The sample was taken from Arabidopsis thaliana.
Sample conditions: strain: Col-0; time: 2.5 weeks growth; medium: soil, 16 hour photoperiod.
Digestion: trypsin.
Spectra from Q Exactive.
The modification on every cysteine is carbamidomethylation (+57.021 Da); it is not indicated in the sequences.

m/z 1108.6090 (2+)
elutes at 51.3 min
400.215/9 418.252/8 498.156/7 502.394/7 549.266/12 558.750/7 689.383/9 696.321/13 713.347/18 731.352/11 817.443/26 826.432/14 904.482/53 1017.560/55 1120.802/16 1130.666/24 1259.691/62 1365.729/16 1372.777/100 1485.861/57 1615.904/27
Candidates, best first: {"QASITTELIEIISGASALEAAK": "good, 90%"}
Mods: none | Chemical formula: C96H166N24O35 | Calculated mass: 2215.1947 Da | Matched intensity: 75% | Bond coverage: 8 of 21 | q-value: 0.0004 | Measured neutral mass: 2215.203 Da | Order not shown by the fragments: Q1-I4, T5-E7, E10-I11, G14-A15, S16-K22
Assignments:
mz,ion
400.215,b4
689.383,y7
713.347,b7-H2O
731.352,b7
817.443,y9
826.432,b8-H2O
904.482,y10
1017.560,y11
1259.691,y13
1372.777,y14
1485.861,y15